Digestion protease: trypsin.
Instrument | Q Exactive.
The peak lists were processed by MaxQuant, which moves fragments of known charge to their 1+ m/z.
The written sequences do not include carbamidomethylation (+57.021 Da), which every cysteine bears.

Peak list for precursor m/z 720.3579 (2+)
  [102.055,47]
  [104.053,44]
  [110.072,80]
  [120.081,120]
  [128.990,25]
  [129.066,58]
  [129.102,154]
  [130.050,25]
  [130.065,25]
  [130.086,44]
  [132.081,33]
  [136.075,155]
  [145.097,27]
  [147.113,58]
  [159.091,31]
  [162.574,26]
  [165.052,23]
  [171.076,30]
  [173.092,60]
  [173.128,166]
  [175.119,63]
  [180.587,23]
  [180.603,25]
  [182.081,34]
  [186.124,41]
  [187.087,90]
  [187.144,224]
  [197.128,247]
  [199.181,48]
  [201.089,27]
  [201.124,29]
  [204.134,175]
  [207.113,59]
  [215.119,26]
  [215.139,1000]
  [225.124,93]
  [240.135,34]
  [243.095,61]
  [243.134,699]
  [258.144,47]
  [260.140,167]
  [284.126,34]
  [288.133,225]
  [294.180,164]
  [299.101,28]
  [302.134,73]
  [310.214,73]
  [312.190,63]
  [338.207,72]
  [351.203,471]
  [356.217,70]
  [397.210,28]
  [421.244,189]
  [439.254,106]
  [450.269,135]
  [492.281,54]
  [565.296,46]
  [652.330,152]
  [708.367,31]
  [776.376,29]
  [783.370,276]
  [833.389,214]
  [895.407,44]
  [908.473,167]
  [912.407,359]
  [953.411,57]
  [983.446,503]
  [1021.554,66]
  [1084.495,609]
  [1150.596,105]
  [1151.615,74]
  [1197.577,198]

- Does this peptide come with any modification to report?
  None.

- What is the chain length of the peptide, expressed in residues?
  Length: 13 residues.

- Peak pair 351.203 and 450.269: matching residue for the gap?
  Taking the difference yields 99.066, in agreement with valine (V), residue mass 99.068.

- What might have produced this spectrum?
  1. ELLTAEMSDVFGK (high, 99%)

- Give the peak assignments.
  215.139  a2
243.134  b2
1084.495  y10
983.446  y9
351.203  y3
912.407  y8
783.370  y7
1197.577  y11
204.134  y2
129.102  y1-H2O
652.330  y6
450.269  y4
120.081  imm F
439.254  b4-H2O
225.124  b2-H2O
302.134  internal TAE
338.207  b3-H2O
356.217  b3
173.092  internal TA
147.113  y1
102.055  a1
565.296  y5
104.053  imm M
130.086  y1-NH3
186.124  y2-H2O
284.126  internal TAE-H2O
145.097  internal TA-CO